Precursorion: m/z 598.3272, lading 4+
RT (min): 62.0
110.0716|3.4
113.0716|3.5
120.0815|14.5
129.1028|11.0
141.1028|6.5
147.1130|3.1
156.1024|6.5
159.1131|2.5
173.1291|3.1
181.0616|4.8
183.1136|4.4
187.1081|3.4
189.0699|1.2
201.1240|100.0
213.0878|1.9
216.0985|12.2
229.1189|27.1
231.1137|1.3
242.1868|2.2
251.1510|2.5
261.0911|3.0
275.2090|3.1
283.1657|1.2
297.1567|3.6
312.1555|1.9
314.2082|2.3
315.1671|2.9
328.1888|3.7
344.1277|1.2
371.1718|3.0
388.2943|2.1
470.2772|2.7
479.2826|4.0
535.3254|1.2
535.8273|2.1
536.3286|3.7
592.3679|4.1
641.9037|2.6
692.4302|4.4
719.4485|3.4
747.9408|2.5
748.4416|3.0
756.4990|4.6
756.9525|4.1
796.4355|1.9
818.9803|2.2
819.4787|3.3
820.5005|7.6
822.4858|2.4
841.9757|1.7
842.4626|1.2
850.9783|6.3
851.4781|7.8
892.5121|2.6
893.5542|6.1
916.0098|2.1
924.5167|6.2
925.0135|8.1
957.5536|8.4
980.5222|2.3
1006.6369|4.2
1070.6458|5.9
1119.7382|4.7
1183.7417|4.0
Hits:
1) DIVSQFGMETVILHTALM(+15.99)LKK 0.99
PTMs: oxidation on M18
Theoretical neutral mass: 2389.2749 Da
Precursor neutral mass: 2389.280 Da
Stretches of unproven order: D1-I2, S4-Q5, G7-M8, A16-L17
Fragment matches:
110.0716: imm H
120.0815: imm F
129.1028: y1-18
147.1130: y1
159.1131: internal VS-28
187.1081: internal VS
189.0699: internal GM
201.1240: a2
216.0985: internal SQ
229.1189: b2
242.1868: internal LK
251.1510: internal LH
261.0911: internal ME
275.2090: y2
297.1567: internal VSQ-18
314.2082: internal TVI
315.1671: internal VSQ
328.1888: b3
388.2943: y3
470.2772: y8-18^2
479.2826: y8^2
535.3254: y4
535.8273: y9^2
592.3679: y10^2
641.9037: y11^2
692.4302: y12^2
719.4485: y6
747.9408: y13-18^2
748.4416: y13-17^2
756.4990: y7-64
756.9525: y13^2
818.9803: y15-64^2
819.4787: y15-64^2 iso1
820.5005: y7
841.9757: y15-18^2
842.4626: y15-17^2
850.9783: y15^2
851.4781: y15^2 iso1
892.5121: y16-64^2
916.0098: y16-17^2
924.5167: y16^2
925.0135: y16^2 iso1
957.5536: y8
1070.6458: y9
1119.7382: y10-64
1183.7417: y10

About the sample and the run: The sample was taken from Homo sapiens. Peptides were produced with trypsin as the protease. The spectra were recorded with HCD fragmentation.